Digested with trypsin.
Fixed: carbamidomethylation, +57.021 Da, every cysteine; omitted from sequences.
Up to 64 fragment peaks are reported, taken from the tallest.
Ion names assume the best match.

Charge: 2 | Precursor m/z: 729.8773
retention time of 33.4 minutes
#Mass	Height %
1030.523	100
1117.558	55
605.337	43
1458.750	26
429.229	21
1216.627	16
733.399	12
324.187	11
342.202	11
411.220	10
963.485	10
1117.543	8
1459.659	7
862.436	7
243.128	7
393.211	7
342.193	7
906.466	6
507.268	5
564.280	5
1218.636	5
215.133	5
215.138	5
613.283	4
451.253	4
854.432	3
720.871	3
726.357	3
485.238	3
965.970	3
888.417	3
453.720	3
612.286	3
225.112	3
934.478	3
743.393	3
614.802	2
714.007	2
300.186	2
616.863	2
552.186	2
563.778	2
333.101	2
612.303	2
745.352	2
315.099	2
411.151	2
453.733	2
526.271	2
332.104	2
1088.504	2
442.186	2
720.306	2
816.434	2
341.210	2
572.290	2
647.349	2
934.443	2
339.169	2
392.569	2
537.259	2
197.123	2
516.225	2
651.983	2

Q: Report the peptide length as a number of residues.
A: 13 residues.

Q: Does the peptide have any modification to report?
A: The answer is no.

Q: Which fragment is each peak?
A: {"y5": 605.34, "y6": 733.40, "y7": 862.44, "y9": 1030.52, "y10": 1117.56, "y11": 1216.63, "b2": 243.13, "b3": 342.20, "b4": 429.23, "b7": 726.36, "b8": 854.43, "b3-H2O": 324.19, "b4-H2O": 411.22, "b9-NH3": 934.44, "a2": 215.14, "precursor-H2O++": 720.87, "precursor": 1458.75}

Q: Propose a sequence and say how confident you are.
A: EIVSPAEQPGYIR (prob. 0.99)

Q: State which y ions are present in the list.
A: y5, y6, y7, y9, y10 and y11.